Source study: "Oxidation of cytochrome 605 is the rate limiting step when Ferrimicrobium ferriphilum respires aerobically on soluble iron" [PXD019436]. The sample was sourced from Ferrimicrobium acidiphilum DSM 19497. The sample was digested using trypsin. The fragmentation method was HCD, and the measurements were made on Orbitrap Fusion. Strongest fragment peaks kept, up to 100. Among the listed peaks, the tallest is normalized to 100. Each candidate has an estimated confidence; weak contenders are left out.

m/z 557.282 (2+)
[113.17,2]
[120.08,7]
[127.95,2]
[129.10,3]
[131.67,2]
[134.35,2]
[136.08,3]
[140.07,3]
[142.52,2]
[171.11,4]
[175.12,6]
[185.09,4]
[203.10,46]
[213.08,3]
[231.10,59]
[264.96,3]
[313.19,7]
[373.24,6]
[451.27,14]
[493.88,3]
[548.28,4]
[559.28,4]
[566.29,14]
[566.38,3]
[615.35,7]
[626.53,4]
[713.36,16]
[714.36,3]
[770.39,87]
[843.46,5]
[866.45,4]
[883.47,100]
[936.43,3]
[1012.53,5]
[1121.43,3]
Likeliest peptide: TELGFDYLR
Assignment confidence: 99%
Next best: none in contention
Modified residues: none
Monoisotopic mass: 1112.5502 Da
Explained intensity: 84%
Protein match: Protein translocase subunit SecA (secA, A0A0D8FVV7)
Residues: 179-187
Protein's organism: Ferrimicrobium acidiphilum
Neutral mass: 1112.549 Da
Order not fixed by the main ion series: Y7-L8
Ion assignments:
- immonium F, 120.08
- immonium Y, 136.08
- LG internal, 171.11
- y1+, 175.12
- a2+, 203.10
- b2-H2O+, 213.08
- b2+, 231.10
- y3+, 451.27
- b5+, 548.28
- y4+, 566.29
- y5+, 713.36
- y6+, 770.39
- y7-NH3+, 866.45
- y7+, 883.47
- y8+, 1012.53